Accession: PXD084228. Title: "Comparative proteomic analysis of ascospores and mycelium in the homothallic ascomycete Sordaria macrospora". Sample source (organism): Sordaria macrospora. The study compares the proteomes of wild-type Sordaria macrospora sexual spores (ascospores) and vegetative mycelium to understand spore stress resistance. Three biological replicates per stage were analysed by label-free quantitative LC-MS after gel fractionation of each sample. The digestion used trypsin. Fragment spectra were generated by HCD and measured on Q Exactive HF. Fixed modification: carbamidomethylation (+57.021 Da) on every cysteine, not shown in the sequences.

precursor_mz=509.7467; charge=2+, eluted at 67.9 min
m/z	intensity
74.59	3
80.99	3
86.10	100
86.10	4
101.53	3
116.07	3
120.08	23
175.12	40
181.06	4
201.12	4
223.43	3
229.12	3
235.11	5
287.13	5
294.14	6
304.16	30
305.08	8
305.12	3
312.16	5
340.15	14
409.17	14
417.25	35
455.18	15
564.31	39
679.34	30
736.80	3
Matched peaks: imm(L/I) 86.10; imm(F) 120.08; y1 175.12; int DL-CO 201.12; int DL 229.12; y2-NH3 287.13; y2 304.16; a3 312.16; b3 340.15; y3 417.25; b4 455.18; y4 564.31; y5 679.34
Possible identities:
- [Gln->pyro-Glu]-QDLDFLER (confident, 99%)
PTMs: cyclisation to pyroglutamate on the N-terminus | Theoretical neutral mass: 1017.4767 Da | Error: +2.1 ppm | Explained intensity: 85% | Residues whose order the peaks leave open: Q1-L3